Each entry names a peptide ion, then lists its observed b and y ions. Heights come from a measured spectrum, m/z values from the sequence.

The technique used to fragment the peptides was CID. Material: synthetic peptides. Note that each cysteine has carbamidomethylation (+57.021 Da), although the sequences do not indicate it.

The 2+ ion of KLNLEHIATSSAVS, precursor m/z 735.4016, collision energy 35
205.118 1 y2
242.186 1 b2
276.155 1 y3
356.229 1 b3
363.187 1 y4
424.753 1 b7 2+
450.219 1 y5
460.272 1 b8 2+
469.313 1 b4
510.795 1 b9 2+
551.267 1 y6
554.311 2 b10 2+
597.828 3 b11 2+
598.356 4 b5
622.304 2 y7
633.346 27 b12 2+
671.354 1 y13 2+
682.880 100 b13 2+
848.499 8 b7
872.447 2 y9
919.536 5 b8
1001.490 1 y10
1020.584 4 b9
1107.616 1 b10
1114.574 1 y11
1194.648 1 b11
1228.617 1 y12
1265.685 2 b12
1341.701 1 y13
1364.753 1 b13

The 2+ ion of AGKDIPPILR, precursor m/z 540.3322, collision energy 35
175.119 1 y1
243.140 1 b5 2+
257.161 4 b3
288.203 2 y2
298.200 1 y5 2+
340.192 1 b7 2+
372.188 15 b4
401.287 1 y3
412.255 1 y7 2+
453.276 1 b9 2+
476.303 10 y8 2+
485.272 59 b5
498.340 4 y4
504.814 5 y9 2+
582.325 2 b6
595.393 100 y5
679.377 1 b7
708.477 22 y6
792.461 2 b8
823.504 33 y7
905.545 4 b9
951.599 1 y8
1008.620 1 y9

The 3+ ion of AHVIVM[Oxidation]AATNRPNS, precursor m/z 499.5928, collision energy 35
209.103 18 b2
211.132 2 b4 2+
220.093 1 y2
237.127 1 y4 2+
260.666 1 b5 2+
294.148 4 y5 2+
308.172 14 b3
317.146 13 y3
334.183 45 b6 2+
344.672 12 y6 2+
369.702 54 b7 2+
380.191 9 y7 2+
405.221 100 b8 2+
415.709 6 y8 2+
421.256 8 b4
455.744 50 b9 2+
473.247 14 y4
512.766 2 b10 2+
520.324 20 b5
538.761 3 y10 2+
587.290 32 y5
590.816 37 b11 2+
595.303 2 y11 2+
639.343 4 b12 2+
644.838 2 y12 2+
667.360 19 b6
688.337 73 y6
696.364 14 b13 2+
713.367 1 y13 2+
738.397 23 b7
759.374 5 y7
809.434 5 b8
830.411 5 y8
910.482 1 b9
1024.524 1 b10
1076.515 1 y10
1180.625 1 b11

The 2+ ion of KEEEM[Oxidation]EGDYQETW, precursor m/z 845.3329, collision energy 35
258.145 1 b2
306.145 14 y2
387.187 2 b3
425.168 1 b7 2+
435.187 4 y3
516.230 5 b4
563.246 8 y4
564.214 2 b9 2+
628.243 3 b10 2+
663.265 10 b5
692.764 8 b11 2+
726.309 14 y5
743.288 100 b12 2+
792.308 17 b6
849.329 1 b7
898.358 9 y7
964.356 28 b8
1027.400 7 y8
1127.420 28 b9
1174.436 6 y9
1255.478 27 b10
1303.478 3 y10
1384.521 36 b11
1432.521 1 y11
1485.569 13 b12

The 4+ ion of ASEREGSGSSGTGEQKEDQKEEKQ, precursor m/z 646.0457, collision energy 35
221.122 1 y5 3+
222.614 1 b4 2+
267.132 1 y4 2+
275.171 6 y2
287.135 1 b5 2+
288.119 1 b3
331.179 1 y5 2+
345.165 1 y8 3+
387.672 18 b8 2+
395.209 40 y6 2+
404.214 9 y3
430.549 3 y10 3+
431.188 8 b9 2+
444.220 5 b4
452.722 14 y7 2+
474.704 5 b10 2+
516.901 8 b16 3+
517.243 8 y8 2+
533.257 5 y4
553.739 1 b12 2+
559.915 1 b17 3+
573.263 6 b5
574.271 18 y15 3+
598.258 4 b18 3+
603.282 10 y16 3+
622.289 19 y17 3+
630.284 29 b6
646.771 1 b14 2+
651.299 1 y18 3+
661.352 7 y5
683.642 2 b20 3+
709.842 9 y11 2+
713.321 1 y20 3+
717.316 5 b7
726.656 10 b21 3+
738.352 50 y12 2+
765.355 5 y21 3+
769.670 8 b22 3+
774.338 13 b8
774.848 13 b16 2+
788.876 29 y13 2+
789.410 29 y6
808.369 15 y22 3+
812.369 87 b23 3+
817.387 45 y14 2+
839.369 16 b17 2+
860.903 41 y15 2+
861.370 41 b9
896.883 100 b18 2+
904.419 13 y16 2+
904.437 13 y7
932.930 4 y17 2+
948.402 6 b10
960.912 4 b19 2+
1005.423 5 b11
1033.480 1 y8
1089.481 1 b21 2+
1106.471 3 b12
1154.002 1 b22 2+
1161.575 1 y9
1289.633 1 y10
1292.535 1 b14
1420.594 1 b15

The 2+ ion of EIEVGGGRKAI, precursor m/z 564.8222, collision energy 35
203.139 2 y2
243.134 9 b2
301.193 1 y6 2+
329.703 8 y7 2+
331.234 2 y3
372.177 21 b3
379.238 24 y8 2+
443.759 45 y9 2+
463.756 2 b9 2+
471.245 4 b4
487.335 1 y4
499.275 50 b10 2+
500.301 24 y10 2+
528.266 4 b5
544.357 5 y5
585.288 1 b6
601.378 20 y6
642.309 1 b7
658.399 100 y7
757.468 45 y8
798.410 3 b8
886.510 23 y9
926.505 3 b9
997.543 1 b10
999.595 1 y10

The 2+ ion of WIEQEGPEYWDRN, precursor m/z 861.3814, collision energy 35
404.189 21 y3
429.213 8 b3
557.272 8 b4
590.268 58 y4
686.314 33 b5
711.800 28 y11 2+
743.336 19 b6
753.331 31 y5
840.389 3 b7
979.427 37 y7
1036.448 100 y8
1132.495 18 b9
1165.491 29 y9
1293.549 17 y10
1318.574 14 b10
1422.592 37 y11
1433.601 10 b11

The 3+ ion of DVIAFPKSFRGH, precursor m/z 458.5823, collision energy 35
156.077 2 y1
185.103 1 y3 2+
213.098 1 y2
215.103 14 b2
302.154 1 y5 2+
328.187 4 b3
366.201 1 y6 2+
369.199 1 y3
386.224 1 b7 2+
399.224 2 b4
414.727 4 y7 2+
429.740 2 b8 2+
488.262 9 y8 2+
503.274 1 b9 2+
516.268 1 y4
523.780 33 y9 2+
546.292 1 b5
580.322 100 y10 2+
581.324 76 b10 2+
603.300 1 y5
609.835 1 b11 2+
629.856 1 y11 2+
643.345 1 b6
731.395 1 y6
771.440 1 b7
828.448 1 y7
858.472 1 b8
1159.637 1 y10

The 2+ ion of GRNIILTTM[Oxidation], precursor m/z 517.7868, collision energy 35
166.053 22 y1
214.130 1 b2
221.132 1 b4 2+
267.101 37 y2
328.173 1 b3
334.216 1 b6 2+
368.149 70 y3
435.264 9 b8 2+
441.257 14 b4
481.233 76 y4
489.276 12 y8 2+
554.341 86 b5
594.317 12 y5
667.425 100 b6
707.401 1 y6
768.473 48 b7
821.444 2 y7
869.520 38 b8